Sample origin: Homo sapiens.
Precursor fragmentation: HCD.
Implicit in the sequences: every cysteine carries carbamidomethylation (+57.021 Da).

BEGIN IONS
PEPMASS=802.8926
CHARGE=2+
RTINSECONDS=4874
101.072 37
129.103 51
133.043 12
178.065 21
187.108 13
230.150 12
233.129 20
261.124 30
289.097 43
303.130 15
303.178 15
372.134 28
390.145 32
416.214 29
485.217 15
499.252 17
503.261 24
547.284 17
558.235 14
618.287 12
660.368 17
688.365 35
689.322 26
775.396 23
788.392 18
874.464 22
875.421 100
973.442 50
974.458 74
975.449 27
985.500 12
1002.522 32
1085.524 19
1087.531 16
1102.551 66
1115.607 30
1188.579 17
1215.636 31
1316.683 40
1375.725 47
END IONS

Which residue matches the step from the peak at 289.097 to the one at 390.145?
Gap: 101.048 | Match: threonine (T) | Residue mass: 101.048

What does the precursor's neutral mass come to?
Multiplying (m/z − 1.00728) by 2 gives a neutral mass of 1603.771 Da.

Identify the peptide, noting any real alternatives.
CQTLQVSVADAEQR (confidence 99%)

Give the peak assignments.
101.072  imm(Q)
133.043  a1
187.108  VS internal
289.097  b2
303.178  y2
372.134  b3-H2O
390.145  b3
485.217  b4-H2O
503.261  y4
618.287  y5
689.322  y6
788.392  y7
875.421  y8
1085.524  y10-NH3
1102.551  y10
1215.636  y11
1316.683  y12

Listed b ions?
b2 and b3.

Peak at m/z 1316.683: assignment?
m/z: 1316.683 | Ion: y12 | Description: the last 12 residues (TLQVSVADAEQR), charge 1+

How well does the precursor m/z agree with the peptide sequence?
The calculated m/z equals 802.8885; accordingly, the error equals +5.1 ppm.